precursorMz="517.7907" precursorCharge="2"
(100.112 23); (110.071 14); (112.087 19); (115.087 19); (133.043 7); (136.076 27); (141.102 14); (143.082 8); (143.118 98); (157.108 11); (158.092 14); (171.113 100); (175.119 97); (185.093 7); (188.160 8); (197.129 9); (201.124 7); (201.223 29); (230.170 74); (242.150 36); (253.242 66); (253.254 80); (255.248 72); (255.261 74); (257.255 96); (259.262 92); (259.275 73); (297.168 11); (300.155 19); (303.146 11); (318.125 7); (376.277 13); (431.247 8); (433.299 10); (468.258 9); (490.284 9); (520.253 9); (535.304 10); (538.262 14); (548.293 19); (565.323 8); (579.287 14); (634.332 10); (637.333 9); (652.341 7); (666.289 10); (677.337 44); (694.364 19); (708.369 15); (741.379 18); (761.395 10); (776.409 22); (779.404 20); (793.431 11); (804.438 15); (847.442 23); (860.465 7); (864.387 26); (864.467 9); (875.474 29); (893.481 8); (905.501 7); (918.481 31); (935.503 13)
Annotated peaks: y1 175.119, y4 565.323, y5 694.364, y6 793.431, y7 864.467, y8 935.503, y8++ 468.258, b2 171.113, b3 242.150, b8 860.465, y1-H2O 157.108, y1-NH3 158.092, y4-NH3 548.293, y5-NH3 677.337, y6-NH3 776.409, y7-NH3 847.442, y8-NH3 918.481, a2 143.118, internal AVE 300.155, internal EAYR 520.253, R-NH3 immonium 112.087, Y immonium 136.076
Best candidate: VAAVEAYRR (99%)
PTMs: none
Elemental formula: C45H75N15O13
Precursor error: -0.0 ppm
From protein: Vitellogenin domain-containing protein (MGAL_10B068583, A0A8B6DJL7)
Protein positions: 396-404
Organism: Mytilus galloprovincialis
Neutral mass: 1033.567 Da

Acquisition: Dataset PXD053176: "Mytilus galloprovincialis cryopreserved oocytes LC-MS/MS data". Taxonomy: Mytilus galloprovincialis. Sample details: material: oocytes; multiplexed conditions: seawater control, DMSO 1.5 M, ethylene glycol 1.5 M, each cryoprotectant with flash freezing or monitored slow freezing; fraction: 1. The protease used was trypsin. Analysis was carried out on LTQ Orbitrap Elite.